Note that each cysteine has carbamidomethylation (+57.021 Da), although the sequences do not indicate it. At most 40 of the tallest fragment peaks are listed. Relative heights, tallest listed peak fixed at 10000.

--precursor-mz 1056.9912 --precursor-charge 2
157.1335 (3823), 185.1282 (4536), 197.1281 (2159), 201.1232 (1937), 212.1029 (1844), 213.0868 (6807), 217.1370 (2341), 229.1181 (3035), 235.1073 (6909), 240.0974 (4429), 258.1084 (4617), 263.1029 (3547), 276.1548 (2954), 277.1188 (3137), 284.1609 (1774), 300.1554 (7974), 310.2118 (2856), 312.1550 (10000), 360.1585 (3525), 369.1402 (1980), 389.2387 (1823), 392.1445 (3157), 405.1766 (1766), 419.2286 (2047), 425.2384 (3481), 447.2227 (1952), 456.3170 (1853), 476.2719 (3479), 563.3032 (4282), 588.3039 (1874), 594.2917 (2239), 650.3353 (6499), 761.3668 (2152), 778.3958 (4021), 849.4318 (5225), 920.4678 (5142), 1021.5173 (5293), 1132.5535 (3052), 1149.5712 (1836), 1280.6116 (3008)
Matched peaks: y2 +EK at 276.1548 | y3 +I at 389.2387 | y4 +S at 476.2719 | y5 +S at 563.3032 | y6 +S at 650.3353 | y7 +Q at 778.3958 | y8 +A at 849.4318 | y9 +A at 920.4678 | y10 +T at 1021.5173 | y11 +Q at 1149.5712 | y12 +M at 1280.6116 | b2 +AL at 185.1282 | b3 +D at 300.1554 | b4 +F at 447.2227 | y7-NH3 at 761.3668 | y11-NH3 at 1132.5535 | a2 at 157.1335 | a4 at 419.2286 | internal-SI at 201.1232 | internal-LD at 229.1181 | internal-DF-CO at 235.1073 | internal-EQ-H2O at 240.0974 | internal-EQ at 258.1084 | internal-DF at 263.1029 | internal-FE at 277.1188 | internal-DFE at 392.1445 | internal-FEQ at 405.1766
Peptide matches:
- ALDFEQEMQTAAQSSSIEK 99%
PTMs: none; Elemental formula: C88H141N23O35S; Precursor mass error: -0.1 ppm; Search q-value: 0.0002; Source protein: Actin (ACT1, P60010); Organism: Saccharomyces cerevisiae; Cleavage: one end was not made by the enzyme; Residues whose order the peaks leave open: A1-L2, E5-E7, E18-K19

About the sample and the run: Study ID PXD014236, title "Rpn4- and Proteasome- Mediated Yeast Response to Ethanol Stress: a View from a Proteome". Species: Saccharomyces cerevisiae. Cleavage enzyme: trypsin. Acquisition was done on Q Exactive HF.